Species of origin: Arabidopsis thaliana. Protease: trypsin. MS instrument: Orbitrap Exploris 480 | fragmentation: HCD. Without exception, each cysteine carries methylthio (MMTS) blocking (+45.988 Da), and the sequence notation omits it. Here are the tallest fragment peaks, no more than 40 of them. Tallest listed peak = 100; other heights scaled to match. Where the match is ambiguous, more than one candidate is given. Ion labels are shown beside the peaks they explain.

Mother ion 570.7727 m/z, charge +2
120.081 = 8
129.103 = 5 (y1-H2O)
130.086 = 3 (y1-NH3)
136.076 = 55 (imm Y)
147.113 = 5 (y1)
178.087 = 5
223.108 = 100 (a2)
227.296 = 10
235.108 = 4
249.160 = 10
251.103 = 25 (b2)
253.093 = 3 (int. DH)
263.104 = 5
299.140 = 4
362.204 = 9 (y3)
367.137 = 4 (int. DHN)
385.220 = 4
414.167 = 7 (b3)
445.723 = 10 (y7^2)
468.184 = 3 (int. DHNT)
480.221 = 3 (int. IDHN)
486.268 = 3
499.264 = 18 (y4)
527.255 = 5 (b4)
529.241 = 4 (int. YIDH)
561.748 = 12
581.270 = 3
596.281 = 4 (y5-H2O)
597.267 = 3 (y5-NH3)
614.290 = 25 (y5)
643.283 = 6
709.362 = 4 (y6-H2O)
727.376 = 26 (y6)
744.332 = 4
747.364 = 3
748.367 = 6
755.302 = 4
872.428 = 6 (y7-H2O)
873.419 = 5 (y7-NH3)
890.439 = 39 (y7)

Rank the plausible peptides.
  SYYIDHNTK [90%]